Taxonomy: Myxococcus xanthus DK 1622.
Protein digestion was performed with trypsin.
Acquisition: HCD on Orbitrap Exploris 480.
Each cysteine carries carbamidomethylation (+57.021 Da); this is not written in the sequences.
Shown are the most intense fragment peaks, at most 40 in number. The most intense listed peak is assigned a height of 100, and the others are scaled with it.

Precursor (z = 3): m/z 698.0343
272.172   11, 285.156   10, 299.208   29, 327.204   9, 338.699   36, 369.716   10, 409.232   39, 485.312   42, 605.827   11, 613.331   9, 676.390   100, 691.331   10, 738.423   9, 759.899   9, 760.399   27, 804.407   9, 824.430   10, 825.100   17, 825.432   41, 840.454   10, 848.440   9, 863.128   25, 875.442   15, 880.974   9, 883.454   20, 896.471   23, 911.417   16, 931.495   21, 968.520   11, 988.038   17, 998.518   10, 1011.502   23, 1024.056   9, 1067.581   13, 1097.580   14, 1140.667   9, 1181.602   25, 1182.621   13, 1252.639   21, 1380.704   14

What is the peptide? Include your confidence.
LGGVASGAVQAGLDGYPGLPHR
Conf.: near certain

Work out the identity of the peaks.
- 676.390: y6
- 409.232: y3
- 338.699: y6(2+)
- 299.208: a4
- 1181.602: y11
- 1011.502: y9
- 896.471: y8
- 1252.639: y12
- 883.454: y18(2+)
- 1380.704: y13
- 968.520: b12
- 285.156: internal GGVA
- 840.454: b10
- 327.204: b4
- 613.331: b8
- 804.407: y16(2+)

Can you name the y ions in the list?
y3, y6, y8, y9, y11, y12, y13, y16 and y18.